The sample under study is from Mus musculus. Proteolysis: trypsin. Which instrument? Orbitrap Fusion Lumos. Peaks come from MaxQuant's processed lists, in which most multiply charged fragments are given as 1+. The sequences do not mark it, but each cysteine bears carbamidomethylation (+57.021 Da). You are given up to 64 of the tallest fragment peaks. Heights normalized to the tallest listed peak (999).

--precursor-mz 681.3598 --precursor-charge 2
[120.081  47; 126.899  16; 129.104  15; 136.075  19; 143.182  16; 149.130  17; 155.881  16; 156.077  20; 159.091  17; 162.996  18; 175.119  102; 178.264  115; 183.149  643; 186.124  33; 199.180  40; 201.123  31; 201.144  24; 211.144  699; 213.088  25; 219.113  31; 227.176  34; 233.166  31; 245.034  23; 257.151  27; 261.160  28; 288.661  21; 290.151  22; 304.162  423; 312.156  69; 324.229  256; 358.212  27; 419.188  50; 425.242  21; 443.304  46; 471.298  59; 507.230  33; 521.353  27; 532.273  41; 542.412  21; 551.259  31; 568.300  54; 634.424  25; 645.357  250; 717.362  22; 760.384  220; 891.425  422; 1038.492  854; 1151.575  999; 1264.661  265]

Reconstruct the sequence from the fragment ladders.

The 2+ precursor ion, m/z 681.3598, has neutral mass 1360.705 Da.

From a start of water plus a proton (19.018), the y ions read from the C-terminal end:
y1 175.119: +156.101 = R
y2 304.162: +129.043 = E
y3 419.188: +115.026 = D
y4 532.273: +113.085 = L/I
y5 645.357: +113.084 = L/I
y6 760.384: +115.027 = D
y7 891.425: +131.041 = M
y8 1038.492: +147.067 = F
y9 1151.575: +113.083 = L/I
y10 1264.661: +113.086 = L/I
MH+ minus the last y ion: 97.05 = P

Reading the b ions from the N-terminus, with a proton (1.007) as the start:
b2 211.144: +210.137 = tentatively L/I + P, order unknown
b3 324.229: +113.085 = L/I
b4 471.298: +147.069 = F
b6 717.362: +246.064 = tentatively D + M, order unknown

The peptide PLLFMDLLDER is the match, with a theoretical mass of 1360.706 Da. These steps cannot tell L from I.

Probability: 99%
Identified fragments: {"1151.575": "y(9)", "1038.492": "y(8)", "211.144": "b(2)", "183.149": "a(2)", "304.162": "y(2)", "891.425": "y(7)", "1264.661": "y(10)", "324.229": "b(3)", "645.357": "y(5)", "760.384": "y(6)", "175.119": "y(1)", "471.298": "b(4)", "419.188": "y(3)", "120.081": "F immonium", "443.304": "a(4)", "532.273": "y(4)", "199.180": "LL-CO internal", "227.176": "LL internal", "507.230": "LFMD internal", "233.166": "LF-CO internal", "261.160": "LF internal", "717.362": "b(6)"}